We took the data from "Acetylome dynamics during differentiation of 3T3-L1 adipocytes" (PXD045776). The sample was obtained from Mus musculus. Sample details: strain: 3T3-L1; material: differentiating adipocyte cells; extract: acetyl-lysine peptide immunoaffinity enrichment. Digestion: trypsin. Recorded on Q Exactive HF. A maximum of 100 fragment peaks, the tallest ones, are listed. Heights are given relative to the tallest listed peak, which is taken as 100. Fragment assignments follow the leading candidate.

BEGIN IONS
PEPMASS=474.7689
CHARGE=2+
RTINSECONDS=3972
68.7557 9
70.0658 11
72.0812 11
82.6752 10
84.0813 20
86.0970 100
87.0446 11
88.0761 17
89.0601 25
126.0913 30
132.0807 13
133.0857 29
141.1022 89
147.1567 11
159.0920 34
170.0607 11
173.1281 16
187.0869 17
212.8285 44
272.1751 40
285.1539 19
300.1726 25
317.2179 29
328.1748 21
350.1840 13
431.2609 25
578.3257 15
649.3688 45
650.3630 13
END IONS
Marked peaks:
317.22 y2
431.26 y3
578.33 y4
649.37 y5
300.17 b2
272.18 a2
84.08 imm. K-NH3
86.10 imm. L/I
126.09 imm. K(ac)-NH3
159.09 imm. W
Suggested sequence: IWAFNKK[Acetyl]
Reliability: 50%
Close rivals: IWAFNK[Acetyl]K (confidence 50%)
Same sequence; the site is what is uncertain.
Species: Mus musculus
Neutral mass: 947.523 Da